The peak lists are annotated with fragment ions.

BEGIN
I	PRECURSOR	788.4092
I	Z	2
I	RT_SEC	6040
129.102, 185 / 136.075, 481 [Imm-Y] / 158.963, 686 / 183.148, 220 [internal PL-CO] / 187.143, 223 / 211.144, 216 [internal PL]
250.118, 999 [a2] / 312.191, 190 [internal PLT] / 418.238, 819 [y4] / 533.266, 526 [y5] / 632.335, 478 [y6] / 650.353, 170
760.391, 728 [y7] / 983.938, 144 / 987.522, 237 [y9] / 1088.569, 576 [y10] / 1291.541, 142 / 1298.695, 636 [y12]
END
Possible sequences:
#1 NYPLTNIQVN[+0.9840]GVSR, probability 99%
Modified residues: deamidation on N10
Theoretical neutral mass: 1574.8053 Da
Error: -0.9 ppm
Intensity explained: 80%
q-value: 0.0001
From protein: E3 ubiquitin-protein ligase listerin (RKR1, Q04781)
Residues: 1448-1461
Organism: Saccharomyces cerevisiae

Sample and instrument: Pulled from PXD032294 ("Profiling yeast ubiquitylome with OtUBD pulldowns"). Organism of origin: Saccharomyces cerevisiae. Experimental condition: material: whole cell lysate, affinity pulldown eluate; medium: YPD; time: mid-exponential phase. For digestion, trypsin was used. Acquired on Q Exactive.